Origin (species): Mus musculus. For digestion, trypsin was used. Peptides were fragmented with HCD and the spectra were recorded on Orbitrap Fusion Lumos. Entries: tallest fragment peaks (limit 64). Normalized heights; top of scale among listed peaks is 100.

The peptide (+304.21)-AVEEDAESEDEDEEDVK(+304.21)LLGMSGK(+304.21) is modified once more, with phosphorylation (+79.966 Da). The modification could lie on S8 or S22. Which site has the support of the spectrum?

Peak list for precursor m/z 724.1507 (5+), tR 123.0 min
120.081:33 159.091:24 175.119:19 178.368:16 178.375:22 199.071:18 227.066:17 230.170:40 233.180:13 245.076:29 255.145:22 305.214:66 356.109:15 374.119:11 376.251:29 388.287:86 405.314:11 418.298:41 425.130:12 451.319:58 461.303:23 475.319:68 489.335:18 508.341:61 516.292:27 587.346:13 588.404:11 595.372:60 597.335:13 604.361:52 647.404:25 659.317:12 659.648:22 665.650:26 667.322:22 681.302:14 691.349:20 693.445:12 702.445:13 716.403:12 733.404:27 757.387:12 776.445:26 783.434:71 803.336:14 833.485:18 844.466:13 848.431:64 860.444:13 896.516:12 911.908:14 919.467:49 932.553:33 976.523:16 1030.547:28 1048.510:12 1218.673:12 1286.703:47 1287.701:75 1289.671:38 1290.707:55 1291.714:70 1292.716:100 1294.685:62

The site that agrees with y3 at 595.372, y5 at 783.434 and y6 at 896.516 is S8 and not S22. S8 is the modified position, so the peptide reads (+304.21)-AVEEDAES(+79.97)EDEDEEDVK(+304.21)LLGMSGK(+304.21).

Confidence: 99%
Identified fragments: 783.434 (y5), 475.319 (b2), 305.214 (cleaved tag), 848.431 (b5), 508.341 (y2), 595.372 (y3), 451.319 (y1), 604.361 (b3), 919.467 (b6), 376.251 (b1), 733.404 (b4), 776.445 (int EDVK(+304.21)), 647.404 (int DVK(+304.21)), 356.109 (int EED-H2O), 896.516 (y6), 1048.510 (b7), 374.119 (int EED)